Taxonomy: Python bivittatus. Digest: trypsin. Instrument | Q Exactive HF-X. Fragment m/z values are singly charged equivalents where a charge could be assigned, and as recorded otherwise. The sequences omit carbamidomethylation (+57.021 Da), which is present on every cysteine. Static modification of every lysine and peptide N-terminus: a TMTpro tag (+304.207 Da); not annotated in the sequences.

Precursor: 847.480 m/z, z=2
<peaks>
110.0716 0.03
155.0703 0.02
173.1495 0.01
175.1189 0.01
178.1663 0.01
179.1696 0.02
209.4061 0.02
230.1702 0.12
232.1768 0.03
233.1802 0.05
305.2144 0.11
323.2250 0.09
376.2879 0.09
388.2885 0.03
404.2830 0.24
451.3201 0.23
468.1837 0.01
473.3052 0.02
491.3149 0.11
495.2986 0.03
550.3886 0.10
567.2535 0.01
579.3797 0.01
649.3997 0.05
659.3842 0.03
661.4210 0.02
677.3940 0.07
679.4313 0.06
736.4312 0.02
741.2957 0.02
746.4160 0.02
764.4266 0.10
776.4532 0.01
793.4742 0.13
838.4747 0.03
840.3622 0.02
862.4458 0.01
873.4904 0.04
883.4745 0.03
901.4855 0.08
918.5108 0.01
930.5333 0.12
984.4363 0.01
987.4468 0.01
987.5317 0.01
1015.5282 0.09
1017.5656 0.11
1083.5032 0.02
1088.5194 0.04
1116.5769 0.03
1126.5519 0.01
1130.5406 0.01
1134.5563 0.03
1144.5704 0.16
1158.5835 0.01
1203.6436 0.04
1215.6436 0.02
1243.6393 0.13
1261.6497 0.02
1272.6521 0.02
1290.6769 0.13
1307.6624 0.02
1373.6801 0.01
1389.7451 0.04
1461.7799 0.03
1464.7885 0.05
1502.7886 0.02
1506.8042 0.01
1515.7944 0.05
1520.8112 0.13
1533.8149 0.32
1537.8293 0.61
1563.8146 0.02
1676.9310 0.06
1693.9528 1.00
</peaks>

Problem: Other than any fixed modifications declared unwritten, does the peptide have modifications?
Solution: No, none.

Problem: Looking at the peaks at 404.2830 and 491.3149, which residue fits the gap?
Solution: Difference 87.0319, in line with serine (S) (residue mass 87.0320).

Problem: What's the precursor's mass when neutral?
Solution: The calculation (m/z − 1.00728) × 2 returns 1692.945 Da.

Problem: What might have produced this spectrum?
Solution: VSWSHNEVK (confidence 99%)

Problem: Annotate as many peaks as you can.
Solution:
1693.9528 precursor
404.2830 b1
451.3201 y1
1144.5704 b7
793.4742 y4
1290.6769 y8
1243.6393 b8
930.5333 y5
1017.5656 y6
305.2144 intact tag
491.3149 b2
764.4266 b4
550.3886 y2
376.2879 a1
1015.5282 b6
901.4855 b5
677.3940 b3
679.4313 y3
649.3997 a3
1203.6436 y7
873.4904 a5
838.4747 precursor-H2O²⁺
659.3842 b3-H2O
1116.5769 a7
110.0716 Imm-H
883.4745 b5-H2O
1215.6436 a8
661.4210 y3-H2O
746.4160 b4-H2O
736.4312 a4
473.3052 b2-H2O
987.5317 a6
1126.5519 b7-H2O
776.4532 y4-NH3
468.1837 internal-SHNE

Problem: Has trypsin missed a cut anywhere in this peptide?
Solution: None.

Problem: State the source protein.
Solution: Myomesin-1 (LOC103059929, A0A9F2WCQ1), residues 92 to 100.